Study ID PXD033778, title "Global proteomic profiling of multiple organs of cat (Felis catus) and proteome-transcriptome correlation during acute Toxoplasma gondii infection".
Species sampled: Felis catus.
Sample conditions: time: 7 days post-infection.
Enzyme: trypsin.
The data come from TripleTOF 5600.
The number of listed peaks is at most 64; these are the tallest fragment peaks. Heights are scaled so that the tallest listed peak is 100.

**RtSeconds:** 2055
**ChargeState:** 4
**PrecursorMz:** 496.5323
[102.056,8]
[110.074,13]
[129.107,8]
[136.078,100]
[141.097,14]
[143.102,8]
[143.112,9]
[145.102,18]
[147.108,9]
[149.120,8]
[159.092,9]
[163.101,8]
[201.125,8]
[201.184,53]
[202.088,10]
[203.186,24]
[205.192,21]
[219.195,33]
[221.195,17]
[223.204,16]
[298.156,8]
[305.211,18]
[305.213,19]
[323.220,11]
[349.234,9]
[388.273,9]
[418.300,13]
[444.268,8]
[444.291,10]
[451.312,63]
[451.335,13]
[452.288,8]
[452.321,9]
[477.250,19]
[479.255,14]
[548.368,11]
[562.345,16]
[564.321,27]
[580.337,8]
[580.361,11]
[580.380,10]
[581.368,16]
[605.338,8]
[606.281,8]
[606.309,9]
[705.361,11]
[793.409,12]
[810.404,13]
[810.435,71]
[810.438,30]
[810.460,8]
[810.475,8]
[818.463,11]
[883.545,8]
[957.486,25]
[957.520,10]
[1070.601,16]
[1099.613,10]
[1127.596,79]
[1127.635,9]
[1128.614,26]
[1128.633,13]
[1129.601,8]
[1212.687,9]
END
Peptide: [iTRAQ8plex]-RFSDFLGLYEK[iTRAQ8plex] [confident]
Elemental formula: C79[13C]14H143N21[15N]2O24
Precursor mass error: -4.3 ppm
Assignments: 136.078 [imm Y]; 1127.596 [b7]; 451.312 [y1]; 810.438 [b4]; 564.321 [b7²⁺]; 305.213 [intact tag]; 562.345 [y2-H2O]; 1070.601 [b6]; 479.255 [b5²⁺]; 793.409 [b4-NH3]; 580.361 [y2]; 580.380 [a2]; 957.520 [b5]; 1099.613 [a7]; 102.056 [imm E]